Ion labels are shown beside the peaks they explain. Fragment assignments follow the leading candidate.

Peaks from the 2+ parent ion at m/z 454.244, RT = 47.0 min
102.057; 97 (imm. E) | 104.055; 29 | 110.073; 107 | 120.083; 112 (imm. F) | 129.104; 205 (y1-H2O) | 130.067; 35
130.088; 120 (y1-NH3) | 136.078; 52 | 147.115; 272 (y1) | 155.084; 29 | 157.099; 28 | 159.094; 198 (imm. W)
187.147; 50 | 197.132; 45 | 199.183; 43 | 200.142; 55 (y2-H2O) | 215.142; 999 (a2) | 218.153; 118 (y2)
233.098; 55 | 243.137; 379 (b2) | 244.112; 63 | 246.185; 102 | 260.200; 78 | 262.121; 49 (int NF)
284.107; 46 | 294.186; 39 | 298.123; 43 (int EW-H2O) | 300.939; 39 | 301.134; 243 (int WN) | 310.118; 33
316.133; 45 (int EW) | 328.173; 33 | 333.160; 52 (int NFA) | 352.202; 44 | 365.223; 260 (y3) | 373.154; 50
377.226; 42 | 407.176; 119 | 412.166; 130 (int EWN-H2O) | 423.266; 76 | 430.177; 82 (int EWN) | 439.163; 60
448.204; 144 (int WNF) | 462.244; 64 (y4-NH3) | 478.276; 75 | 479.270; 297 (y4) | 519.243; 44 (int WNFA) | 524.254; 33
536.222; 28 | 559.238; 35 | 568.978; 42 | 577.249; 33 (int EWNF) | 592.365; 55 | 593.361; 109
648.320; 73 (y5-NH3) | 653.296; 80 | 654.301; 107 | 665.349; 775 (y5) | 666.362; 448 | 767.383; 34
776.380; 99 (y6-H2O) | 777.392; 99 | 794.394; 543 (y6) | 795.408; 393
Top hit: IEWNFAK (confident)
Modifications: none
Calculated monoisotopic mass: 906.4600 Da
Matched intensity: 66%
Cleavages seen: 6 of 6
Probable second peptide in the scan: TIHGDEILTMVK, 3+, precursor 452.92. Ions: y2 246.19, b3 352.20, y3 377.23, y4 478.28, b5 524.25, b6 653.30

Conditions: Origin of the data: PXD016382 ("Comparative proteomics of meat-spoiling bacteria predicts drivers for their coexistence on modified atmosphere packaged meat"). Proteins were proteolysed with trypsin. Mass spectrometer: Q Exactive HF-X. Fragmentation method: HCD.